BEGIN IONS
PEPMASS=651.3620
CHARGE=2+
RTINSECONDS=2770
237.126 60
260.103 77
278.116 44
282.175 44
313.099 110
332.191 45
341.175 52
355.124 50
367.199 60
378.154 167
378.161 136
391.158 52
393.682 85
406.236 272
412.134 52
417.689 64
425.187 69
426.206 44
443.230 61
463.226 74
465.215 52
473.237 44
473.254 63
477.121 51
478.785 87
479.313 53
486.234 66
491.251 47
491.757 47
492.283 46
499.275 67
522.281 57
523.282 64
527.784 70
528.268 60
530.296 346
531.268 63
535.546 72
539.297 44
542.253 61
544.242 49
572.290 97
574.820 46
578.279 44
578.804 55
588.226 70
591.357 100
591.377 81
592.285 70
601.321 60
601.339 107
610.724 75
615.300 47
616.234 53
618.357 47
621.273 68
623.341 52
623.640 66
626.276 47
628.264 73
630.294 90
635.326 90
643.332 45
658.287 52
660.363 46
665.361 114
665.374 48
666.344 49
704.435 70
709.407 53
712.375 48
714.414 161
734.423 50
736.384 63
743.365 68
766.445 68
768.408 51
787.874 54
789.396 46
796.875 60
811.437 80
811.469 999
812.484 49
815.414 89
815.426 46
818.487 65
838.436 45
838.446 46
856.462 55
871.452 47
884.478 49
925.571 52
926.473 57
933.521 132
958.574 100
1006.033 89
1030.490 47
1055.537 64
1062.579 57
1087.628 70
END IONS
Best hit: DVYLPLAPTANK
Probability correct: 99%
Alternative assignments: nothing close
PTMs: none | Chemical formula: C60H96N14O18 | Mass error: +5.2 ppm | Matched intensity: 28% | Bonds covered: 7 of 11 | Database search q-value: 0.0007 | Protein: Coenzyme A disulfide reductase (NEF87_000370, A0ABY6HKP4) | Taxon: Candidatus Lokiarchaeum | Observed mass: 1300.709 Da
What each peak is:
y3: 332.191
b3: 378.161
y8²⁺: 406.236
b4-H2O: 473.237
b4: 491.251
y5: 530.296
y6: 601.339
y7: 714.414
y8: 811.469
y10: 1087.628

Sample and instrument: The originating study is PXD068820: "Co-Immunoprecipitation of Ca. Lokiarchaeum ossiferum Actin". Organism of origin: Candidatus Lokiarchaeum ossiferum. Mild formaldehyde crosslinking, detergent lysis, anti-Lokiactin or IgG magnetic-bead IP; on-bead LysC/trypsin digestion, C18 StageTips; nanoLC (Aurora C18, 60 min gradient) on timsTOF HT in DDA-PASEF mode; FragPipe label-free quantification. The sample: material: formaldehyde-crosslinked cell lysate; treatment: anti-Lokiactin antibody pull-down; extract: immunoprecipitation, on-bead digest. The digesting enzyme was trypsin. Instrument for these spectra: timsTOF HT.